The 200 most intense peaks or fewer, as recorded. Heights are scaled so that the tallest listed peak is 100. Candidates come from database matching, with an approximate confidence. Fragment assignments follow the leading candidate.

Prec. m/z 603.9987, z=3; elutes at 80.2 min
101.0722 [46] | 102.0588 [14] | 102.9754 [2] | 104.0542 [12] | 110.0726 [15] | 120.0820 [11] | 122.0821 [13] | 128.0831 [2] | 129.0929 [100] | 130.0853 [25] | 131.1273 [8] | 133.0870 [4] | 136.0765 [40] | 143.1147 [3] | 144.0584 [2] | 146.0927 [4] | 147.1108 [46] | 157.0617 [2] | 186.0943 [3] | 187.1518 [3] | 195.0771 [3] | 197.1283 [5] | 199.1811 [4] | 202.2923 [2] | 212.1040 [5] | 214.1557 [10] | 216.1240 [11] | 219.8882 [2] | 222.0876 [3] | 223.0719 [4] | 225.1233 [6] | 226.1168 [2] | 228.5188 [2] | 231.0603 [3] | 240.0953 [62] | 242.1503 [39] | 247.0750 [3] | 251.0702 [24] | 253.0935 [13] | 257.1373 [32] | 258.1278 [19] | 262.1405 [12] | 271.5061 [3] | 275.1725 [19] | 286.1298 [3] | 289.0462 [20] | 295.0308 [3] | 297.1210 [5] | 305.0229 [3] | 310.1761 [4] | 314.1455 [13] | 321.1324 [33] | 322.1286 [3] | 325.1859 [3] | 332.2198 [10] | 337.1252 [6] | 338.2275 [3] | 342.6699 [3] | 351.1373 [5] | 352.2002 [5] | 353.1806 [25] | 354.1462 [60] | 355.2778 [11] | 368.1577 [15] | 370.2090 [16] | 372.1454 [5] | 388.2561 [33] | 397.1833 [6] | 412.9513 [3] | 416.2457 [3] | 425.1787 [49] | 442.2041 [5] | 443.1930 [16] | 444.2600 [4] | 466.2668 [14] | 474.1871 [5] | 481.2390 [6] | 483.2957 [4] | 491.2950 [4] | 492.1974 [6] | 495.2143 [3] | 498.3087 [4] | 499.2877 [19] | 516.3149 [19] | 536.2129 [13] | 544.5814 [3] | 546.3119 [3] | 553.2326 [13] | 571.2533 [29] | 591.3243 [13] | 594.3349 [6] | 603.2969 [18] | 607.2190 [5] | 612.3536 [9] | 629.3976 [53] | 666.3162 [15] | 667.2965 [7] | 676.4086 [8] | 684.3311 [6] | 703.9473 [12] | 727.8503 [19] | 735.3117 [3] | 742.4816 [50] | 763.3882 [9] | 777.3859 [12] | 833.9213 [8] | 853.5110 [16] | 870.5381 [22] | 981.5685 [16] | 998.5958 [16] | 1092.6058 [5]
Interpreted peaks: y1 +K (147.1108), y2 +Q (275.1725), y3 +L (388.2561), y4 +Q (516.3149), y5 +L (629.3976), y6 +L (742.4816), y7 +Q (870.5381), y8 +Q (998.5958), b3 +EQN (372.1454), b4 +A (443.1930), b5 +Q (571.2533), b6 +L (684.3311), y1-NH3 (130.0853), y4-NH3 (499.2877), y7-NH3 (853.5110), y8-NH3 (981.5685), y8-NH3++ (491.2950), b2-H2O (240.0953), b3-H2O (354.1462), b4-H2O (425.1787), b5-H2O (553.2326), b6-H2O (666.3162), b6-NH3 (667.2965), int QL-CO (214.1557), int QL (242.1503), int QNA (314.1455), int QLQ (370.2090), int QNAQ (442.2041), int QQLL (483.2957), imm Q (101.0722)
Suggested sequence: EQNAQLQQQLLQLQK (99%)
Mods: none
Chemical formula: C77H132N24O26
Calculated monoisotopic mass: 1808.9745 Da
Error: -0.1 ppm
Explained intensity: 49%
Backbone bonds with an ion: 12 of 14
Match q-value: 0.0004
Source protein: Uncharacterized protein (GSPATT00010783001, A0CUZ8)
Location: 220-234
Organism: Paramecium tetraurelia

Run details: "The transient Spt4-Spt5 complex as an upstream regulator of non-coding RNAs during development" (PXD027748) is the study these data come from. Source organism: Paramecium tetraurelia. The sample: material: whole-cell extract; time: beginning of sexual cycle (meiosis); medium: WGP medium, then starved; extract: anti-FLAG immunoprecipitate. Protease for the digest: trypsin. MS instrument: Q Exactive.